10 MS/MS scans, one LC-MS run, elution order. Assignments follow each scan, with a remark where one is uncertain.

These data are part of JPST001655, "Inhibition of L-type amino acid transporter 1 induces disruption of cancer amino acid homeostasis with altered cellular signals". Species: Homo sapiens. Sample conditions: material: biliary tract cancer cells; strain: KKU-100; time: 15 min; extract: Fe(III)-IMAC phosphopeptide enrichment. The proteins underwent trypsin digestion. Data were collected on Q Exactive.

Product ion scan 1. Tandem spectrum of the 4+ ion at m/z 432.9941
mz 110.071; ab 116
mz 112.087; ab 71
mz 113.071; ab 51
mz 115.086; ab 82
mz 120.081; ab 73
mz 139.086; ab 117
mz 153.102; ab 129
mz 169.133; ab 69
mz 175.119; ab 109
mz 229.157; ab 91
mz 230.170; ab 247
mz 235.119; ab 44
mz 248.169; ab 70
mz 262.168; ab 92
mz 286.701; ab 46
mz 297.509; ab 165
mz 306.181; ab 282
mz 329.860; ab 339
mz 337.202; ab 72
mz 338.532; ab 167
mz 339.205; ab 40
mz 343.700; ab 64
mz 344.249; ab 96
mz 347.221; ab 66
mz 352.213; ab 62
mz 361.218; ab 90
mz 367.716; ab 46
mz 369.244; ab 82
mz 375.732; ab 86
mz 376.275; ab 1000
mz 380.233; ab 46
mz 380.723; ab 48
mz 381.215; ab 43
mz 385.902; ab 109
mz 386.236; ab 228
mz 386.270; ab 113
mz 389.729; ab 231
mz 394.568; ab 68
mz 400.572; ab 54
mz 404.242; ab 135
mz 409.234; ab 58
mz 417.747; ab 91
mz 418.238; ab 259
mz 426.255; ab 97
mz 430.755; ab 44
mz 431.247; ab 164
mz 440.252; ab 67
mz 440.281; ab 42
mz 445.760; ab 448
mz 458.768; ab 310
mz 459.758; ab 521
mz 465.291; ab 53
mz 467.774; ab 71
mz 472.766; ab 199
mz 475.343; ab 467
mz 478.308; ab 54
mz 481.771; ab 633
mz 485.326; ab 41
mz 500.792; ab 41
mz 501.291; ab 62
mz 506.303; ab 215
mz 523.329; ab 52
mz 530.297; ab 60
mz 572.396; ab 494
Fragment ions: y1 at 376.28, b7-H3PO4++ at 481.77, y3 at 572.40, y2 at 475.34, intact tag at 230.17, b5++ at 389.73, b2-NH3 at 506.30, b6-H2O++ at 431.25, immonium H at 110.07, b1 at 386.27, b2++ at 262.17, b4++ at 361.22, immonium R-NH3 at 112.09, b6++ at 440.25, b4-H2O++ at 352.21, b8-H3PO4++ at 530.30, b2 at 523.33, b5-H2O++ at 380.72, y3++ at 286.70, int. HP at 235.12, b5-NH3++ at 381.22
Top hit: (tmt)-RHPTGTT(ph)PPVK(tmt)
Conf.: 0.60
Close rivals: (tmt)-RHPTGT(ph)TPPVK(tmt), 0.30; (tmt)-RHPT(ph)GTTPPVK(tmt), 0.05
Protein's organism: Homo sapiens

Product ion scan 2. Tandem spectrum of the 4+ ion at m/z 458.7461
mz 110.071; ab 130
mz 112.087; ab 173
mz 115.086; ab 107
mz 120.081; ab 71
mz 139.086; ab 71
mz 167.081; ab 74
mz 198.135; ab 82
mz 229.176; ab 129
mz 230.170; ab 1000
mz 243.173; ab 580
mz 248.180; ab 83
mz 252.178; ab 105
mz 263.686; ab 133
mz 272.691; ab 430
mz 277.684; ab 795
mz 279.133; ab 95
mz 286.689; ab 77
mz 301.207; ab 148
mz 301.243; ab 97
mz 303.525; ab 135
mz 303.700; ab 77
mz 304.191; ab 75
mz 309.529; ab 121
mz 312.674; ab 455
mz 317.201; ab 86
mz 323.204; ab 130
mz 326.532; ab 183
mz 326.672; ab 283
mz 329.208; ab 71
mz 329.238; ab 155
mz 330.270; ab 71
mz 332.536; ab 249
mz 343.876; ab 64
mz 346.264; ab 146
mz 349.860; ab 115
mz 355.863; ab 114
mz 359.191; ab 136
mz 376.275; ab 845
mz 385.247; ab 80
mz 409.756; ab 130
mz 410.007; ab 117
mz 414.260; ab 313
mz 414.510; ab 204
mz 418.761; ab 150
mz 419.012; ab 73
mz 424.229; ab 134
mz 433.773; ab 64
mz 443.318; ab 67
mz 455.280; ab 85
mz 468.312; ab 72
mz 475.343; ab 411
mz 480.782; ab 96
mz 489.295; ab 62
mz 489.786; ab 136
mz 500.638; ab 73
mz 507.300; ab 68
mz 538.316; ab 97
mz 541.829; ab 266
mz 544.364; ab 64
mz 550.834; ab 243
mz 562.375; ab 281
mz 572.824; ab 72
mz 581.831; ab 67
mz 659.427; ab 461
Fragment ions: intact tag at 230.17, y1 at 376.28, b3-H3PO4++ at 277.68, b2++ at 243.17, y4 at 659.43, y2 at 475.34, b3++ at 326.67, y3 at 562.38, y8-H3PO4++ at 541.83, immonium R-NH3 at 112.09, b1 at 329.24, a1 at 301.24, b2-NH3 at 468.31, y3-H2O at 544.36
Top hit: (tmt)-VRS(ph)PTRS(ph)PSVK(tmt)
Conf.: 0.90
Close rivals: nothing close
Elemental formula: C67[13C]8H134N20[15N]2O26P2; Error: +1.6 ppm; Protein's organism: Homo sapiens

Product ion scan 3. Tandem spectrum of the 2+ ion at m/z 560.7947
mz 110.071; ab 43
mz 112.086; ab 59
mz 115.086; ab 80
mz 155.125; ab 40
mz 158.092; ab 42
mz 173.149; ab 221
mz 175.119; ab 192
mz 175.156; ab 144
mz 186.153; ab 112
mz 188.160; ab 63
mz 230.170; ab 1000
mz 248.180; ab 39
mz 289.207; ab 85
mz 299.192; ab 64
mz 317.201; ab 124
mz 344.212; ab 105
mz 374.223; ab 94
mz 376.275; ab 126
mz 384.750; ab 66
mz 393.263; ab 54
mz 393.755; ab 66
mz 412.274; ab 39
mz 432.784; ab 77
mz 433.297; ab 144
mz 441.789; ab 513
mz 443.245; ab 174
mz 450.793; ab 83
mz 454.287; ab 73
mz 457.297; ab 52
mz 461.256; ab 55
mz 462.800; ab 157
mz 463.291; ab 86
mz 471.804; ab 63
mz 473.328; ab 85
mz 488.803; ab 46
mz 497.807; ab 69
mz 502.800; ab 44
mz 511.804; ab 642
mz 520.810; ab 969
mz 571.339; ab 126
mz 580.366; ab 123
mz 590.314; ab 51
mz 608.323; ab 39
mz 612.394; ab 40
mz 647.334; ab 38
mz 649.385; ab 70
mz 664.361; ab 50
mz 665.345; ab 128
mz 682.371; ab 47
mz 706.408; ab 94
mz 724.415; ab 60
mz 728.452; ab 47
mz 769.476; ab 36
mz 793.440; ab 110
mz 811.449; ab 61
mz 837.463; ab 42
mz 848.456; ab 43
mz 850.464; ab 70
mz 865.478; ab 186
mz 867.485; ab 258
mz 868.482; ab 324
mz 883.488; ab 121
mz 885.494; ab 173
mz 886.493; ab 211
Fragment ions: intact tag at 230.17, p-H3PO4++ at 511.80, y1 at 175.12, y7 at 724.42, immonium R-NH3 at 112.09, y1-NH3 at 158.09
Top hit: (tmt)-S(ph)GPAPARR
Conf.: 0.35
Close rivals: nothing close

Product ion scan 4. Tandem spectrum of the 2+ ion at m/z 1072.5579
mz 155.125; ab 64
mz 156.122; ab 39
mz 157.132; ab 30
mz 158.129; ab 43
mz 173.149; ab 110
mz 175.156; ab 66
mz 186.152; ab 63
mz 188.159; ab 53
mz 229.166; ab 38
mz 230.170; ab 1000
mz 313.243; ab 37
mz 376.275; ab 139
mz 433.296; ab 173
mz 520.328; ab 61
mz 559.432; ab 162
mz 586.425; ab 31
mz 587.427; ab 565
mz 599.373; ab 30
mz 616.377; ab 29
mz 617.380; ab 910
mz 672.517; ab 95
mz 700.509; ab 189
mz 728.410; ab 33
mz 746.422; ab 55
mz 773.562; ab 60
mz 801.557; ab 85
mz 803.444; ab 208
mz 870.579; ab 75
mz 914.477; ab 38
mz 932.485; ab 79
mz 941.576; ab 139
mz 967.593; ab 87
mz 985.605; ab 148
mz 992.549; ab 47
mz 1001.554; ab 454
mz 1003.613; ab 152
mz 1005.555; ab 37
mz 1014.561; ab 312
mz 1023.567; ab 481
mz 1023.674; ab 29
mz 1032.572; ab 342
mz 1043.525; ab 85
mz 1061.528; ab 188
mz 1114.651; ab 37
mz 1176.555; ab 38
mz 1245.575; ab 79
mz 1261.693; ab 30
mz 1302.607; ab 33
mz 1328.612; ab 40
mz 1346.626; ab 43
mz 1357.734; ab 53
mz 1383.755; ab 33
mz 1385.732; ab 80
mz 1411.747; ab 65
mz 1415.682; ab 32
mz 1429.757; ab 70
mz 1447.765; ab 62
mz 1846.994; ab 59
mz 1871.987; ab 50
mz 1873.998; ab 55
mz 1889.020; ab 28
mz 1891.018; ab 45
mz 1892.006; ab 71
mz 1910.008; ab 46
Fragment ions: intact tag at 230.17, y4 at 617.38, b1 at 587.43, p-H3PO4++ at 1023.57, y6 at 803.44, b2 at 700.51, y8 at 1061.53, y2 at 433.30, a1 at 559.43, b5-H3PO4 at 985.61, y1 at 376.28, a2 at 672.52, y8-H2O at 1043.53, b3 at 801.56, y7 at 932.49, y10-H3PO4 at 1245.58, b4-H3PO4 at 870.58, b9-H3PO4 at 1429.76, y3 at 520.33, a3 at 773.56, y5 at 746.42, y11-H3PO4 at 1346.63, y9 at 1176.56, y7-H2O at 914.48, b6-H3PO4 at 1114.65, y5-H2O at 728.41, y4-H2O at 599.37
Top hit: (tmt)-K(tmt)LTS(ph)DEEGEPSGK(tmt)
Conf.: 0.99
Close rivals: nothing close
Elemental formula: C80[13C]12H154N18[15N]3O34P; Error: -0.3 ppm; Protein's organism: Homo sapiens

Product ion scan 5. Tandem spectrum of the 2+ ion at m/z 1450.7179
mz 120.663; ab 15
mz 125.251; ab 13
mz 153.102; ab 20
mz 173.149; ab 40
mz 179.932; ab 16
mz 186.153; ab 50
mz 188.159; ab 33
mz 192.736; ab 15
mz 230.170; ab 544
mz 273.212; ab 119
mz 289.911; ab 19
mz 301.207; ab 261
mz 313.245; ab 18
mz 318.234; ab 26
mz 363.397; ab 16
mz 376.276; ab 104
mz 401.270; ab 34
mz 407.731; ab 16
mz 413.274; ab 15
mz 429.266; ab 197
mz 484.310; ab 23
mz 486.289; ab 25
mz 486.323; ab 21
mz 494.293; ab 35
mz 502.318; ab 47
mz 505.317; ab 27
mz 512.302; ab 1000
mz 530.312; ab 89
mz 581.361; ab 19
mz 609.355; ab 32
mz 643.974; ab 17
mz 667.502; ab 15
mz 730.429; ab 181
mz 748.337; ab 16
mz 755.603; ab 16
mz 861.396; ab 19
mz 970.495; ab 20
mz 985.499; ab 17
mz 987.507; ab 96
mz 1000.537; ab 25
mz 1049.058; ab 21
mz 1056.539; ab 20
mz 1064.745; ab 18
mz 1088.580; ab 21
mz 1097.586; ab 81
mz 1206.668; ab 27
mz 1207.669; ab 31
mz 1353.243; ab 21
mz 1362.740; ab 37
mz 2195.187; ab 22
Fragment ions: b3-H3PO4 at 512.30, intact tag at 230.17, b1 at 301.21, b2 at 429.27, y4 at 730.43, a1 at 273.21, y1 at 376.28, y6 at 987.51, int. GSK(tmt) at 502.32, a2 at 401.27, b4-H3PO4 at 609.36, y2 at 505.32, int. GSK(tmt)-H2O at 484.31, y7-H3PO4 at 1056.54
Top hit: (tmt)-AQT(ph)PPGPSLSGSK(tmt)S(ph)PC(cam)PQEK(tmt)
Conf.: 0.60
Close rivals: (tmt)-AQTPPGPS(ph)LSGSK(tmt)S(ph)PC(cam)PQEK(tmt), 0.10; (tmt)-AQTPPGPSLSGS(ph)K(tmt)S(ph)PC(cam)PQEK(tmt), 0.10; (tmt)-AQTPPGPSLS(ph)GSK(tmt)S(ph)PC(cam)PQEK(tmt), 0.10
Protein's organism: Homo sapiens

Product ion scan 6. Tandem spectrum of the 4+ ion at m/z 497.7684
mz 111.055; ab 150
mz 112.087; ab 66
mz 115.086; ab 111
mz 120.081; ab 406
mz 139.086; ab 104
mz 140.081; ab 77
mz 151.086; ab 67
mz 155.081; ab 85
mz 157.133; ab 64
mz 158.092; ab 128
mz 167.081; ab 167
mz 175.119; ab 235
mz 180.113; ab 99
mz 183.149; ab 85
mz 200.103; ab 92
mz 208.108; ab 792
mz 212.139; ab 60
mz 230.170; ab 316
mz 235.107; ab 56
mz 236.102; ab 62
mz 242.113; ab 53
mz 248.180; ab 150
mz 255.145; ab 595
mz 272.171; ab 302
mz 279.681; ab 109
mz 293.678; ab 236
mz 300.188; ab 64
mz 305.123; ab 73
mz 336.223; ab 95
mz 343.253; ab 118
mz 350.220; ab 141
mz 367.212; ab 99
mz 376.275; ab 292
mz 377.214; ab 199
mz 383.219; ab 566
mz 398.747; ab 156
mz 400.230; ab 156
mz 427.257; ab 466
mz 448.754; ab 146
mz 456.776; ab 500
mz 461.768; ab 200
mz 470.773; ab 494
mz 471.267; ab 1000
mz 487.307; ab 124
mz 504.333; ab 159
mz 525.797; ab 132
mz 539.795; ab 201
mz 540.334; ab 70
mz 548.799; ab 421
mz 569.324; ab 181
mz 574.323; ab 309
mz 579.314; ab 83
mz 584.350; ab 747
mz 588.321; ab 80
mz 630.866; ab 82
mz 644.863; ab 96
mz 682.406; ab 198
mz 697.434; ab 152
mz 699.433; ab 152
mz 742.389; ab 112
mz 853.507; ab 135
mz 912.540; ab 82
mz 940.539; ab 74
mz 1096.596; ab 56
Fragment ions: y4 at 471.27, y5 at 584.35, y2-NH3 at 255.15, b7++ at 470.77, b6++ at 427.26, b9-H3PO4++ at 548.80, intact tag at 230.17, y2 at 272.17, b3++ at 293.68, y1 at 175.12, b7-H2O++ at 461.77, b4-NH3 at 682.41, b3-NH3 at 569.32, b5++ at 398.75, y3 at 400.23, y6 at 697.43, b4 at 699.43, b4++ at 350.22, b6 at 853.51, y1-NH3 at 158.09, int. AQ at 200.10, int. PG at 155.08, a7 at 912.54, b7 at 940.54, immonium R-NH3 at 112.09, b9-H3PO4 at 1096.60, int. PGS at 242.11
Top hit: (tmt)-RAELPGSSS(ph)PLLAQPR
Conf.: 0.80
Close rivals: (tmt)-RAELPGSS(ph)SPLLAQPR, 0.15
Protein's organism: Homo sapiens

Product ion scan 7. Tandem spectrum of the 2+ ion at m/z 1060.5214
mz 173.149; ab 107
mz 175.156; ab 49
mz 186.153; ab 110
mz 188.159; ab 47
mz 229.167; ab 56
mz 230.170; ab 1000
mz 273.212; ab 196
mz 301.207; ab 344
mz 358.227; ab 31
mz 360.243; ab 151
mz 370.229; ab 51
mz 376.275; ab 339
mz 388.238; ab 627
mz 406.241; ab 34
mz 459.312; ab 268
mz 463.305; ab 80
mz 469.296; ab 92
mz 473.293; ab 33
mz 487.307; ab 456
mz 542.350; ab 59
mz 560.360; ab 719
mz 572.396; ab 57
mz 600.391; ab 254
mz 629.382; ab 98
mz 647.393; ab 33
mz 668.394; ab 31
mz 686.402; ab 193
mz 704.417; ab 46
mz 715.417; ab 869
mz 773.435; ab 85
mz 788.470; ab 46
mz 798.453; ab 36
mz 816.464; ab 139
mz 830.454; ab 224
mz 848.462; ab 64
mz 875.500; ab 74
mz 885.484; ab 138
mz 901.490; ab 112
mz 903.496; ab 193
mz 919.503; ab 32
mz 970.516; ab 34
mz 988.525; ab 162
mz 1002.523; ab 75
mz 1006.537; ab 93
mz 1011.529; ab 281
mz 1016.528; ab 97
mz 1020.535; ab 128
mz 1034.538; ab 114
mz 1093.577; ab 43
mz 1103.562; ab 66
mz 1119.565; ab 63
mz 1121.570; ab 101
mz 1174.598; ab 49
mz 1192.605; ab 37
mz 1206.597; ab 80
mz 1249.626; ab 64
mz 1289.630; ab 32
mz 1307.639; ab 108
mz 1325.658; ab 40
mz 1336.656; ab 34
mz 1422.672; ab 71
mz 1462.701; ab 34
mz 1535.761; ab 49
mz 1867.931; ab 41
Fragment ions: intact tag at 230.17, b5 at 715.42, y3 at 560.36, b2 at 388.24, b3 at 487.31, b1 at 301.21, y1 at 376.28, p-H3PO4++ at 1011.53, a3 at 459.31, b4 at 600.39, y7-H3PO4 at 830.45, a1 at 273.21, b7 at 903.50, y5-H3PO4 at 686.40, y9-H3PO4 at 988.53, a2 at 360.24, b6 at 816.46, b7-H2O at 885.48, b8 at 1034.54, y8-H3PO4 at 901.49, y12-H3PO4 at 1307.64, b9 at 1121.57, y4-H3PO4 at 629.38, b8-H2O at 1016.53, a8 at 1006.54, b3-H2O at 469.30, y6-H3PO4 at 773.44, y2 at 463.31, y11-H3PO4 at 1206.60, a7 at 875.50, y13-H3PO4 at 1422.67, b9-H2O at 1103.56, b11 at 1249.63, y10-H3PO4 at 1119.57, y3-H2O at 542.35, a4 at 572.40, b2-H2O at 370.23, b10-H2O at 1174.60, y14-H3PO4 at 1535.76, a6 at 788.47, a9 at 1093.58, b10 at 1192.61, b6-H2O at 798.45, b14-H3PO4 at 1462.70, b12 at 1336.66
Top hit: (tmt)-ASVLDTSMSAGSGS(ph)PSK(tmt)
Conf.: 0.90
Close rivals: (tmt)-ASVLDTSMSAGS(ph)GSPSK(tmt), 0.10
Elemental formula: C79[13C]8H149N20[15N]2O34PS; Error: +0.4 ppm; Protein's organism: Homo sapiens

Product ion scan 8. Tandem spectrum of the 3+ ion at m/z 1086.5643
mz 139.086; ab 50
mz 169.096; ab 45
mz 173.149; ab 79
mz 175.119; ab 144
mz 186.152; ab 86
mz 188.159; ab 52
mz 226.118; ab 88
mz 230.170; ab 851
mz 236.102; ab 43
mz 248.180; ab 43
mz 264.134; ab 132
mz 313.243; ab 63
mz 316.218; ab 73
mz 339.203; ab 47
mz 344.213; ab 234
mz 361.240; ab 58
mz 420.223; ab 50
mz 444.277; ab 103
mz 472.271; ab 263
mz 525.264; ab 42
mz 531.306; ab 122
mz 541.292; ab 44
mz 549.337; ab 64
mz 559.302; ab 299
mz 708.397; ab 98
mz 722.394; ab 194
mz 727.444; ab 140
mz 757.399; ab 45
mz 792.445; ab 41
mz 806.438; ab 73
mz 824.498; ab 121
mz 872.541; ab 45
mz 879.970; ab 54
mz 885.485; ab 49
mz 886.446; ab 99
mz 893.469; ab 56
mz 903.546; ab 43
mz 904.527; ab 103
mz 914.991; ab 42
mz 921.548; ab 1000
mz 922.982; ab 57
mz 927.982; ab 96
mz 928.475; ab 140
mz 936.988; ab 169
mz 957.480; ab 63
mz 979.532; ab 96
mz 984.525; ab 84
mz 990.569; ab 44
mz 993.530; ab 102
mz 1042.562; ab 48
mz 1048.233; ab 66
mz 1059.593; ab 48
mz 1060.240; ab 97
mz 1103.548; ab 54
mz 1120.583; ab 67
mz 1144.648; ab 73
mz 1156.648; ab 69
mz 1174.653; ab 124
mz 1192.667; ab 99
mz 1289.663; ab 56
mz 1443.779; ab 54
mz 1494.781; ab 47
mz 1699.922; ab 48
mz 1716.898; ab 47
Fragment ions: y8 at 921.55, intact tag at 230.17, b3 at 559.30, b2 at 472.27, b1 at 344.21, b9++ at 722.39, b14++ at 936.99, y1 at 175.12, b14-NH3++ at 928.48, y6 at 727.44, y11-H3PO4 at 1174.65, a3 at 531.31, y7 at 824.50, a2 at 444.28, y8-NH3 at 904.53, b15++ at 993.53, b6 at 886.45, b14-H2O++ at 927.98, int. PQ at 226.12, b15-H2O++ at 984.53, b11++ at 806.44, a1 at 316.22, int. PPQLL at 549.34, b7 at 957.48, b13++ at 893.47, b9 at 1443.78, int. PPPQ at 420.22, int. PTEAEK(tmt) at 885.49, int. PQL at 339.20, int. PA at 169.10, b5 at 757.40, y9-H3PO4 at 990.57, b3-H2O at 541.29, y8-H2O at 903.55
Top hit: (tmt)-NQSPTEAEK(tmt)PASSSLPSS(ph)PPPQLLTR
Conf.: 0.95
Close rivals: nothing close
Elemental formula: C132[13C]8H232N35[15N]2O49P; Error: -1.1 ppm; Protein's organism: Homo sapiens

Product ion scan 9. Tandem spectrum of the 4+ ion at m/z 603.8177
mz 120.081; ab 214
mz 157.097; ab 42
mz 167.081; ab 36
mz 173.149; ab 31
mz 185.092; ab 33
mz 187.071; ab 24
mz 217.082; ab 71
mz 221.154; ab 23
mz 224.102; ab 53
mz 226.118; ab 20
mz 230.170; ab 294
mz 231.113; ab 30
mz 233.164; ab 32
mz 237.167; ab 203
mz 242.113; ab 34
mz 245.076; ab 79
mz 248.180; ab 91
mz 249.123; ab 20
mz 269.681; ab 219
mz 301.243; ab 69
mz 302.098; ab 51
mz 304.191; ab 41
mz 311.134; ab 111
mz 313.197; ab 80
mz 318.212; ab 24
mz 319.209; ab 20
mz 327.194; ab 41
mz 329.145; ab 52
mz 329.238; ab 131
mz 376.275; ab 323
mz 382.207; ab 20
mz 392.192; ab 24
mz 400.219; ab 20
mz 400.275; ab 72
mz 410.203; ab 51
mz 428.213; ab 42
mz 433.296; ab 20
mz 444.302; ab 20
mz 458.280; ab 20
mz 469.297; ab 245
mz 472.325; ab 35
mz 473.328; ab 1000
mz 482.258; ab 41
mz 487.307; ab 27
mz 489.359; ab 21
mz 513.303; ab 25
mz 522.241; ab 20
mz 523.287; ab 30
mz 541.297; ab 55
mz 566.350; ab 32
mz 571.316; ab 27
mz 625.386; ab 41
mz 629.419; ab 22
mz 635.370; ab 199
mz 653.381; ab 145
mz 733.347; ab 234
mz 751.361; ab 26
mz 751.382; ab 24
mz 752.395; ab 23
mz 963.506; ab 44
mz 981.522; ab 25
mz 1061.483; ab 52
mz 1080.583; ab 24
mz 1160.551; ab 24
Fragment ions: y2 at 473.33, y1 at 376.28, intact tag at 230.17, b3-H3PO4 at 469.30, b5-H2O at 733.35, immonium F at 120.08, y2++ at 237.17, b5-H3PO4 at 653.38, b1 at 329.24, int. DE at 245.08, b2 at 400.28, int. TD at 217.08, a1 at 301.24, int. PSGSVL at 541.30, int. PSG-H2O at 224.10, int. SPSG at 329.15, b9-H2O at 1061.48, int. DEG at 302.10, int. GV at 157.10, int. PSGSV at 428.21, int. PS-H2O at 167.08, int. PSG at 242.11, int. PS at 185.09, b4-H3PO4 at 566.35, int. FT-H2O at 231.11, b5 at 751.36, b9-H3PO4 at 981.52, b10-H2O at 1160.55, b10-H3PO4 at 1080.58, int. EG at 187.07, y4 at 629.42, int. FT at 249.12
Top hit: (tmt)-VAS(ph)PSPSGSVLFTDEGVPK(tmt)
Conf.: 0.85
Close rivals: (tmt)-VASPS(ph)PSGSVLFTDEGVPK(tmt), 0.10
Elemental formula: C99[13C]8H173N22[15N]2O36P; Error: +1.1 ppm; Protein's organism: Homo sapiens

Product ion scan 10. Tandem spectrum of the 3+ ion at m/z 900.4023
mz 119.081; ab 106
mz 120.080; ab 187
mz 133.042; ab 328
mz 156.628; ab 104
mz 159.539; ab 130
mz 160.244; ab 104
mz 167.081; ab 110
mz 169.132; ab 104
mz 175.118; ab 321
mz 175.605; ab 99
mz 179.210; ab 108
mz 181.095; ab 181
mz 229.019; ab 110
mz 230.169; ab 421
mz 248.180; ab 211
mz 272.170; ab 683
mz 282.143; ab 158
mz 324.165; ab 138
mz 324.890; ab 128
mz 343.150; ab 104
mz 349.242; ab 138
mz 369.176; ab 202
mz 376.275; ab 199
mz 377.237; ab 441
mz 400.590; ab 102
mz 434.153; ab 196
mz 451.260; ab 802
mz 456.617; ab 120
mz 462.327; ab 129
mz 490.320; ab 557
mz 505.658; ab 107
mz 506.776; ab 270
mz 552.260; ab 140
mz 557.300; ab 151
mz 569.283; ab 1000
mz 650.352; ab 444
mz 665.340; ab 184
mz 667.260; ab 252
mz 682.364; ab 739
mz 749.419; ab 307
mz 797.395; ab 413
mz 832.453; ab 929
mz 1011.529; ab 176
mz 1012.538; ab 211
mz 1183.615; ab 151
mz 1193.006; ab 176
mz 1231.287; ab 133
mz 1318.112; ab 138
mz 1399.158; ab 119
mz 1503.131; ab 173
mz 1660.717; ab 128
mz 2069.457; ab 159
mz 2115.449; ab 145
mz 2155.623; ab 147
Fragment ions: y5-H3PO4 at 569.28, b5-H3PO4 at 832.45, y6-H3PO4 at 682.36, y2 at 272.17, b2 at 490.32, b3 at 650.35, b1 at 377.24, intact tag at 230.17, y7-H3PO4 at 797.40, immonium C(cam) at 133.04, y1 at 175.12, b4 at 749.42, y5 at 667.26, y9-H3PO4 13C at 1012.54, immonium F at 120.08, y9-H3PO4 at 1011.53, a1 at 349.24, a2 at 462.33
Top hit: (tmt)-FIC(cam)VT(ph)PTTC(cam)SNTIDLPMS(ph)PR
Conf.: 0.90
Close rivals: nothing close
Elemental formula: C106[13C]4H182N27[15N]O40P2S3; Error: +1.5 ppm; Protein's organism: Homo sapiens